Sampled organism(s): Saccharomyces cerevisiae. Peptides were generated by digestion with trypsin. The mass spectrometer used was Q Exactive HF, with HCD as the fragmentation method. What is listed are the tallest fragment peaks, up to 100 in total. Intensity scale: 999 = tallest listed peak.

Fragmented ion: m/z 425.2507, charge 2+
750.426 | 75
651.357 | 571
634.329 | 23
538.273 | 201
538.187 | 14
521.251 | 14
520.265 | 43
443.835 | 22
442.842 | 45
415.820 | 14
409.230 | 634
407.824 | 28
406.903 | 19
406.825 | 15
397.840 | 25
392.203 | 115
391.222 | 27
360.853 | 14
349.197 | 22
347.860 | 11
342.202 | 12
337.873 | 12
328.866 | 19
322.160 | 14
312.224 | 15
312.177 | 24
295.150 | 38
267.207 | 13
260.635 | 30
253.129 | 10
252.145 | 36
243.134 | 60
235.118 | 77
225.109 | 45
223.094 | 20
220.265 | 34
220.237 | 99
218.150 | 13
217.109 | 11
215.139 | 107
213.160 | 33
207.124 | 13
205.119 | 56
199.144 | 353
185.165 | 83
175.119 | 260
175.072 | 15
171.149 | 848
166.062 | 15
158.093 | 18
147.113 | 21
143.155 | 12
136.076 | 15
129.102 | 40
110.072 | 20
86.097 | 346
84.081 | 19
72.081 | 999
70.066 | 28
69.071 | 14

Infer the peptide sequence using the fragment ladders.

A neutral mass of 848.487 Da follows from the precursor at m/z 425.2507 with charge 2+.

In the y series, reading runs from the C-terminus and begins at water plus a proton (19.018):
y1 175.119: +156.101 = R
y2 312.177: +137.058 = H
y3 409.230: +97.053 = P
y4 538.273: +129.043 = E
y5 651.357: +113.084 = L/I
y6 750.426: +99.069 = V
Difference between MH+ and the last y ion: 99.07 = V

b ladder, read from the N-terminal end, beginning with a proton (1.007):
b2 199.144: +198.137 = maybe V + V
b3 312.224: +113.080 = L/I

Peptide matched to the spectrum: VVIEPHR, computed mass 848.487 Da. The masses do not tell L from I, so that choice is not read from the ladders.

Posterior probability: 99%
Fragment assignments: {"imm(P)": 70.07, "imm(V)": 72.08, "imm(L/I)": 86.10, "imm(H)": 110.07, "y_1-NH3": 158.09, "a_2": 171.15, "y_1": 175.12, "VI-CO internal": 185.17, "b_2": 199.14, "PH-CO internal": 207.12, "VI internal": 213.16, "IE-CO internal": 215.14, "PH internal": 235.12, "IE internal": 243.13, "y_4-H2O^2": 260.64, "y_2-NH3": 295.15, "y_2": 312.18, "b_3": 312.22, "VIE internal": 342.20, "y_3-H2O": 391.22, "y_3-NH3": 392.20, "y_3": 409.23, "y_4-H2O": 520.27, "y_4-NH3": 521.25, "y_4": 538.27, "y_5-NH3": 634.33, "y_5": 651.36, "y_6": 750.43}